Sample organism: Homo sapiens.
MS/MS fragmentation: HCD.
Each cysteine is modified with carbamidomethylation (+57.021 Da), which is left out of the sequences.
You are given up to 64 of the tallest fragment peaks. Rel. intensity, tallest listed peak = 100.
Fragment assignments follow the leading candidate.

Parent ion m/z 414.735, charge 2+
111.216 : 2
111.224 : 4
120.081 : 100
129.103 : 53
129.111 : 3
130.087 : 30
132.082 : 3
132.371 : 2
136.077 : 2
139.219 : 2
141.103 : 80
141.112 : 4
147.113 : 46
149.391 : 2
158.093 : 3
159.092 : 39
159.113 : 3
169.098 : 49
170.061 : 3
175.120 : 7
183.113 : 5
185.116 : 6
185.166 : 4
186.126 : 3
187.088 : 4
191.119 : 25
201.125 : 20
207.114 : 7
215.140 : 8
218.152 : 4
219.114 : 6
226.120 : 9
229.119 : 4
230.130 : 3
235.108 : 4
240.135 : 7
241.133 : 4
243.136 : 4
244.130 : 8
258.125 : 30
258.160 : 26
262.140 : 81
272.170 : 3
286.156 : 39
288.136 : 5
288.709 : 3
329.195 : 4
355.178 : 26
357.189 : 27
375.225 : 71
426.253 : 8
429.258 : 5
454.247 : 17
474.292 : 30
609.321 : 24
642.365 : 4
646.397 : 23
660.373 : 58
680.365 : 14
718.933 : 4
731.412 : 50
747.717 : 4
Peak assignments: y1 at 147.113; y2 at 262.140; y3 at 375.225; y4 at 474.292; y5 at 660.373; y6 at 731.412; b2 at 169.098; b3 at 355.178; b4 at 454.247; y1-H2O at 129.103; y1-NH3 at 130.087; y2-H2O at 244.130; y5-H2O at 642.365; a2 at 141.103; a4 at 426.253; ID-CO internal at 201.125; ID internal at 229.119; AW-CO internal at 230.130; AW internal at 258.125; WV-CO internal at 258.160; WV internal at 286.156; imm W at 159.092
Sequence: PAWVIDK
Confidence in the match: high, 99%
Could also be: none in contention
Formula: C40H61N9O10 | Calculated mass: 827.4541 Da | Explained intensity: 68% | Source protein: NAD(P)H oxidoreductase RTN4IP1, mitochondrial (RTN4IP1, Q8WWV3) | Taxon: Homo sapiens | Observed mass: 827.455 Da | Stretches of unproven order: none